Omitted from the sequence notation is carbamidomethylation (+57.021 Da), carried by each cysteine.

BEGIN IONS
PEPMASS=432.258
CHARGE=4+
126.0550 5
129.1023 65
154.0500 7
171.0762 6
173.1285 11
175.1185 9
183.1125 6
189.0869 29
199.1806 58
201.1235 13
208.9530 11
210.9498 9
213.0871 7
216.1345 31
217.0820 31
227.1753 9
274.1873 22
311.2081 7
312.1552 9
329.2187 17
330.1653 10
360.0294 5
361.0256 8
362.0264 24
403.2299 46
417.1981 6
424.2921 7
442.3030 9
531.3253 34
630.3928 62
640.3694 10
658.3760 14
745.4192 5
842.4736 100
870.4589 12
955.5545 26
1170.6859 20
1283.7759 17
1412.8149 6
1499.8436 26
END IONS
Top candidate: IISEISKLPDVKEVR (99%)
Share of listed intensity explained: 78%
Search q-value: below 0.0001
Source protein: Putative transcriptional regulator, AsnC family (NVIE_029540, A0A060HW21)
Taxon: Nitrososphaera viennensis
Measured neutral mass: 1725.003 Da
Order not shown by the fragments: S6-K7
What each peak is:
y1: 175.1185
y2: 274.1873
y3: 403.2299
y4: 531.3253
y5: 630.3928
y6: 745.4192
y7: 842.4736
y8: 955.5545
y10: 1170.6859
y11: 1283.7759
y12: 1412.8149
y13: 1499.8436
b2: 227.1753
a2: 199.1806
internal-IS-CO: 173.1285
internal-IS-H2O: 183.1125
internal-SE-CO: 189.0869
internal-IS: 201.1235
internal-PD: 213.0871
internal-SK: 216.1345
internal-SE: 217.0820
internal-ISK-H2O: 311.2081
internal-PDV: 312.1552
internal-ISK: 329.2187
internal-ISE: 330.1653
internal-SEIS: 417.1981
internal-ISKL: 442.3030

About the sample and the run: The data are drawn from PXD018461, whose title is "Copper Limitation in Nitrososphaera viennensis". Sample source (organism): Nitrososphaera viennensis EN76. Conditions of this sample: strain: EN76; material: cells; treatment: copper limitation (TETA chelator); time: 13 days; extract: TRIzol protein extract. Digestion enzyme: trypsin. The measurements were made on Q Exactive Plus. Fragments with a clear isotope pattern were recalculated as singly charged ions.